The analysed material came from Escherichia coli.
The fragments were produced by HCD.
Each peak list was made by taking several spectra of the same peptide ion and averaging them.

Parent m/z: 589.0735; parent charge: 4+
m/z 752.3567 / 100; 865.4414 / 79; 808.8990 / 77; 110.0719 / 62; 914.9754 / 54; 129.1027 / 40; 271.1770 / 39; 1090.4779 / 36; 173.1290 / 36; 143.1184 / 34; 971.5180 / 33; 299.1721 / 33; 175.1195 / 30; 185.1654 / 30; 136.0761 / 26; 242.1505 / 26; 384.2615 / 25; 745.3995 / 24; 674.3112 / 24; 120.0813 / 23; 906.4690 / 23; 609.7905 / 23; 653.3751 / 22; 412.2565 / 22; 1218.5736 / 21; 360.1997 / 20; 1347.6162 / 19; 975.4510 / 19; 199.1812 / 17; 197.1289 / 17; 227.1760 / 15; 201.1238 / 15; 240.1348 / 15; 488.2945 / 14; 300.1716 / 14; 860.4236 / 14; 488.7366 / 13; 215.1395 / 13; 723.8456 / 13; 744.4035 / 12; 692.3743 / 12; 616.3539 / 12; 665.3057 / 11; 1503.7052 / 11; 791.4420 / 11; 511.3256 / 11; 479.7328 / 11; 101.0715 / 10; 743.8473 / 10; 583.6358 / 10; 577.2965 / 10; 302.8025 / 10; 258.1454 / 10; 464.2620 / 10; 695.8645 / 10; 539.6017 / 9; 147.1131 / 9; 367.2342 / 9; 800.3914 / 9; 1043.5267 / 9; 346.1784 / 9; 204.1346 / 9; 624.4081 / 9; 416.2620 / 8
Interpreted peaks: 175.1195 [y1 +R], 360.1997 [y3 +AN], 488.2945 [y4 +K], 616.3539 [y5 +Q], 745.3995 [y6 +E], 860.4236 [y7 +D], 975.4510 [y8 +D], 1090.4779 [y9 +D], 1218.5736 [y10 +K], 609.7905 [y10++], 1347.6162 [y11 +E], 674.3112 [y11++], 723.8456 [y12++ +V], 1503.7052 [y13 +G], 752.3567 [y13++], 808.8990 [y14++ +L], 539.6017 [y14+++], 865.4414 [y15++ +L], 577.2965 [y15+++], 914.9754 [y16++ +V], 971.5180 [y17++ +L], 242.1505 [b3 +IGA], 299.1721 [b4 +G], 412.2565 [b5 +L], 624.4081 [b7 +LV], 665.3057 [y11-H2O++], 743.8473 [y13-NH3++], 800.3914 [y14-NH3++], 906.4690 [y16-NH3++], 143.1184 [a2], 271.1770 [a4], 384.2615 [a5], 199.1812 [int. LL-CO], 227.1760 [int. LL], 240.1348 [int. EK-H2O], 258.1454 [int. EK], 101.0715 [imm(Q)], 300.1716 [b4 isotope]
Top hit: IGAGLLVLLGVEKDDDEQKANR (prob. 0.99)
Mods: none
Monoisotopic mass: 2352.2649 Da
Explained intensity: 68%
Bonds covered: 18 of 21
From protein: D-aminoacyl-tRNA deacylase (dtd, P0A6M4)